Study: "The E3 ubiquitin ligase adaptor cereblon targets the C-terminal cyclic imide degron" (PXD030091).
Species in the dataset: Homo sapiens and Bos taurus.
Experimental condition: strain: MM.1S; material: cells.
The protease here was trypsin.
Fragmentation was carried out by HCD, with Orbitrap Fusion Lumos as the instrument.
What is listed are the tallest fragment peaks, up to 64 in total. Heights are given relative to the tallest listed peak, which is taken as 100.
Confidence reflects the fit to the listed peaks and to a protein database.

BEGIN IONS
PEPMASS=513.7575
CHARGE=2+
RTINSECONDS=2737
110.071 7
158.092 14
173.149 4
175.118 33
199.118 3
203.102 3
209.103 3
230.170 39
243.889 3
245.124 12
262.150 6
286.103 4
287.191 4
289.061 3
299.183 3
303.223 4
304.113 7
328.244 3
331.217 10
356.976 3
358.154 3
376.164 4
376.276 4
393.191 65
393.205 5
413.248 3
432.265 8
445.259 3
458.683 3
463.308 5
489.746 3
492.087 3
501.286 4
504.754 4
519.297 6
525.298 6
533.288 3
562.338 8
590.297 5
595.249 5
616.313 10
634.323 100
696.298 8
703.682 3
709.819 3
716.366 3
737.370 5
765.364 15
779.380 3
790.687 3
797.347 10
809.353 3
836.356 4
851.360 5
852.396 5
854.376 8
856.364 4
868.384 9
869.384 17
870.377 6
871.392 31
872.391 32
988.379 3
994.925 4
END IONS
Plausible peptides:
* [TMT6plex]-TTSDMSR (0.99)
PTMs: a TMT 6/10/11-plex tag on the N-terminus
Molecular formula: C37[13C]4H72N11[15N]O16S
Error: -1.0 ppm
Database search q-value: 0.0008
Observed mass: 1025.500 Da
Interpreted peaks: y1-NH3 = 158.092, y1 = 175.118, intact tag = 230.170, y2-NH3 = 245.124, y2 = 262.150, internal-TSD-H2O = 286.103, a1 = 303.223, internal-TSD = 304.113, b1 = 331.217, y3-NH3 = 376.164, y3 = 393.191, b2 = 432.265, b3-H2O = 501.286, p-H2O++ = 504.754, b3 = 519.297, y5 = 595.249, b4-H2O = 616.313, b4 = 634.323, y6 = 696.298, a5 = 737.370, b5 = 765.364, b6 = 852.396